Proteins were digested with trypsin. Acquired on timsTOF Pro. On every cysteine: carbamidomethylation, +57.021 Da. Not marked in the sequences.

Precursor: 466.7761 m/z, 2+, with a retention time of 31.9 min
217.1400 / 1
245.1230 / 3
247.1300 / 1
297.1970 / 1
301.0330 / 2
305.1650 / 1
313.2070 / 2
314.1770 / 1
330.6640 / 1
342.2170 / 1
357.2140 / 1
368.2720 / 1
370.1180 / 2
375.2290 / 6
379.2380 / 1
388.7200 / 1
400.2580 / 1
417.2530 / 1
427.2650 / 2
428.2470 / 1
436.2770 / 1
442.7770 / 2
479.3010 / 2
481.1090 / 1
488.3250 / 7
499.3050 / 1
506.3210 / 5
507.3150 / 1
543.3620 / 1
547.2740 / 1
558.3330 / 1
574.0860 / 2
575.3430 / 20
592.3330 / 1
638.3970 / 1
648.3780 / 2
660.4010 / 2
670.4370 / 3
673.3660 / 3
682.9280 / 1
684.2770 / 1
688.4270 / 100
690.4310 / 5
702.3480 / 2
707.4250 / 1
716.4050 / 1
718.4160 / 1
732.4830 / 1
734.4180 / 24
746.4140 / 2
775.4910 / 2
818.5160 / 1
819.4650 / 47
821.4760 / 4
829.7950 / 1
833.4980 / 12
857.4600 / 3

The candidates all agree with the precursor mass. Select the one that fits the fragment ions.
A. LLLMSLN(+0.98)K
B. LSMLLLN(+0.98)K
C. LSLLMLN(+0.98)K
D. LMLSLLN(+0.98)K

Candidate D, LMLSLLN(+0.98)K.

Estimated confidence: 0.85
Annotation: a2 = 217.1400 | y3-H2O = 357.2140 | y3 = 375.2290 | b5 = 558.3330 | y5 = 575.3430 | y6 = 688.4270 | y7 = 819.4650